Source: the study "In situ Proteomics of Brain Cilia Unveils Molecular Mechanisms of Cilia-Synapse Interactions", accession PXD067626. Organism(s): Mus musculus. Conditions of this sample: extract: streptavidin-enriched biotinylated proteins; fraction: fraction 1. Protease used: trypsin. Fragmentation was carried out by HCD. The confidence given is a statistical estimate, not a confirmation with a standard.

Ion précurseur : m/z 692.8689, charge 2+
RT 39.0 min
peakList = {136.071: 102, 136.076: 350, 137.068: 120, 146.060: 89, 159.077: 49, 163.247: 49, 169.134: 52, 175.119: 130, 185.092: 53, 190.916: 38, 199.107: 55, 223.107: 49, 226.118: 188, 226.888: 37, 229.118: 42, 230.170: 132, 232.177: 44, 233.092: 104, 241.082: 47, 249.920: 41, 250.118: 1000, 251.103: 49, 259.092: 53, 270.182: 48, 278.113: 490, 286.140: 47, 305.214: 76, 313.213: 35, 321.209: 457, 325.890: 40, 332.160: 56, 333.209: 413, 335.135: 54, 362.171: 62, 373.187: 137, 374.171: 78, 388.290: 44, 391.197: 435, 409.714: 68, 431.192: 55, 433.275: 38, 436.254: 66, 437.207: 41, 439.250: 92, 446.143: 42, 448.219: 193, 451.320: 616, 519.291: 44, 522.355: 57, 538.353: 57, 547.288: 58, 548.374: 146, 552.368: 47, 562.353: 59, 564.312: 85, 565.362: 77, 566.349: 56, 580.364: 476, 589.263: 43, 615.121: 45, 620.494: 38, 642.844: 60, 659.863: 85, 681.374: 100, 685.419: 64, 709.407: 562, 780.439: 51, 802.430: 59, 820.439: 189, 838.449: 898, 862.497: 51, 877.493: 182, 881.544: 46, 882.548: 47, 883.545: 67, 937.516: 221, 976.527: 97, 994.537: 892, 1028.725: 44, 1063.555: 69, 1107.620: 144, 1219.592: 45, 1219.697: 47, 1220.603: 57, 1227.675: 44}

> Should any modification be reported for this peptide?
Yes. Mods: a TMTpro tag on K9.

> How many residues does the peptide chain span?
Residues: 9.

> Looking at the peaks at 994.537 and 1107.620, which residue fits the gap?
The spacing of 113.083 matches leucine or isoleucine (L/I), whose residue mass is 113.084.

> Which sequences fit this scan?
NYLGVEEEK(+304.21) - very strong

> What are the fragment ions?
136.076 -> imm Y, 229.118 -> int(VE), 241.082 -> int(EE-18), 250.118 -> a2, 259.092 -> int(EE), 270.182 -> int(LGV), 278.113 -> b2, 286.140 -> int(GVE), 305.214 -> tag ion, 373.187 -> b3-18, 374.171 -> b3-17, 391.197 -> b3, 431.192 -> b4-17, 448.219 -> b4, 451.320 -> y1, 519.291 -> a5, 547.288 -> b5, 562.353 -> y2-18, 580.364 -> y2, 709.407 -> y3, 820.439 -> y4-18, 838.449 -> y4, 937.516 -> y5, 976.527 -> y6-18, 994.537 -> y6, 1107.620 -> y7

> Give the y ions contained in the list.
y1, y2, y3, y4, y5, y6 and y7.